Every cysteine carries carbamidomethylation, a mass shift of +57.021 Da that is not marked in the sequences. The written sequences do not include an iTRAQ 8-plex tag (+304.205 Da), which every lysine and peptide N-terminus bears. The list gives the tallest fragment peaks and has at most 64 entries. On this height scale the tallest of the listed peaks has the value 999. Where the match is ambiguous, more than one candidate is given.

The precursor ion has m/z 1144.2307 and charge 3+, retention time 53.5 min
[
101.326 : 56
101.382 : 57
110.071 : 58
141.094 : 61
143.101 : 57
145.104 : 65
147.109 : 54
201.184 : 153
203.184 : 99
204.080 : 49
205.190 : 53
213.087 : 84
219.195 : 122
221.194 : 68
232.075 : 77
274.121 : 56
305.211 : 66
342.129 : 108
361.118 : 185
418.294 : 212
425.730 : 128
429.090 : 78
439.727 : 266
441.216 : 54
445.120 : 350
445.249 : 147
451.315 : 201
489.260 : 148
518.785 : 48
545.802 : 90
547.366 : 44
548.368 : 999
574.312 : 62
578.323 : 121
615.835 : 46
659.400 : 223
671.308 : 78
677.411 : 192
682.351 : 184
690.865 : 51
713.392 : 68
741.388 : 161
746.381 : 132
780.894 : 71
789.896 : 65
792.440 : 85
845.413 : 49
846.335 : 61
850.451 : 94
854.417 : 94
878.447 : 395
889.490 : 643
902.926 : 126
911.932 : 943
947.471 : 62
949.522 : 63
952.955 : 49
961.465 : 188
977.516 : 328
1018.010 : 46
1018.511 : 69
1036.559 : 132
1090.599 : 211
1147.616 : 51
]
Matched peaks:
  110.071 Imm-H
  204.080 int CA-CO
  213.087 int PD
  232.075 int CA
  274.121 int LC
  305.211 tag ion
  342.129 int PDE
  361.118 int CAE
  418.294 b1
  439.727 b4++
  445.249 y5++
  451.315 y1
  489.260 b5++
  518.785 y6++
  545.802 b6++
  548.368 y2
  574.312 b7++
  578.323 b2
  615.835 b8-H2O++
  659.400 y3-H2O
  677.411 y3
  682.351 b9++
  713.392 a3
  741.388 b3
  746.381 b10++
  780.894 b11-H2O++
  789.896 b11++
  792.440 y4
  845.413 b12-H2O++
  850.451 a4
  854.417 b12++
  878.447 b4
  889.490 y5
  902.926 b13-H2O++
  911.932 b13++
  949.522 a5
  952.955 b14-NH3++
  961.465 b14++
  977.516 b5
  1018.010 b15++
  1018.511 b15++ 13C
  1036.559 y6
  1090.599 b6
  1147.616 b7
Best match: LCYHVLGTDQSEDVLCAEFPDEPK [very strong]
PTMs: only the fixed ones; Formula: C136[13C]14H232N36[15N]2O49S2; Calculated monoisotopic mass: 3429.6682 Da; Intensity explained: 81%; Backbone bonds with an ion: 20 of 23; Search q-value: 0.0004; Protein match: Prolyl endopeptidase (Prep, O70196); Position in protein: 210-233; Neutral mass: 3429.670 Da; Residues whose order the peaks leave open: T8-D9, C16-E18

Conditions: The sample derives from Rattus rattus. Sample details: material: INS-1E insulinoma cells; strain: INS-1E. The digest was prepared with trypsin. Precursors were fragmented using HCD; instrument: LTQ Orbitrap Velos.